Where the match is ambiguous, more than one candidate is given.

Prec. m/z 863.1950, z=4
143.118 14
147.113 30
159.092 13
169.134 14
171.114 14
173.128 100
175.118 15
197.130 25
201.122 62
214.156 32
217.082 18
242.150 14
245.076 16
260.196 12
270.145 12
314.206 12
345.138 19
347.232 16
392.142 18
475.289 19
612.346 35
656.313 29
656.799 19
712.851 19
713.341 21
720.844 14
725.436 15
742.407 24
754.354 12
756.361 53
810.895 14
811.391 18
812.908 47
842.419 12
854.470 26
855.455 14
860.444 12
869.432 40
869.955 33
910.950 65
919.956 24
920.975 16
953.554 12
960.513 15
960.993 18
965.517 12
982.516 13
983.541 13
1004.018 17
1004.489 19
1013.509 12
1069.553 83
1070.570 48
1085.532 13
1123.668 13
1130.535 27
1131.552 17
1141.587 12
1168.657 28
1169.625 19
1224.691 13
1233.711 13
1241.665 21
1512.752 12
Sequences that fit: {"SLLEDFHSRPEEAILTVSEQVSQEIHQSLK": "confident, 99%"}
Modifications: none; Elemental formula: C150H241N41O52; Theoretical neutral mass: 3448.7474 Da; Intensity explained: 61%; Cleavages seen: 21 of 29; Protein match: T-complex protein 11 homolog (TCP11, Q8WWU5); Species: Homo sapiens
Peak labels:
147.113: y1
173.128: a2
201.122: b2
217.082: int. SE
245.076: int. ED
260.196: y2
314.206: b3
345.138: int. SEQ
347.232: y3
392.142: int. EDF
475.289: y4
612.346: y5
656.313: b11 2+
720.844: b12 2+
725.436: y6
756.361: b13 2+
812.908: b14 2+
842.419: b7
854.470: y7
860.444: b15-H2O 2+
869.432: b15 2+
910.950: b16-H2O 2+
919.956: b16 2+
960.513: b17-H2O 2+
960.993: b17-NH3 2+
965.517: y8-NH3
982.516: y8
1004.018: b18-H2O 2+
1004.489: b18-NH3 2+
1069.553: y9
1085.532: b9
1141.587: b20 2+
1512.752: y13

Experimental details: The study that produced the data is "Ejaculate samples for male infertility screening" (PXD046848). Organism: Homo sapiens. Digestion of the proteins employed trypsin. Acquired on Q Exactive HF.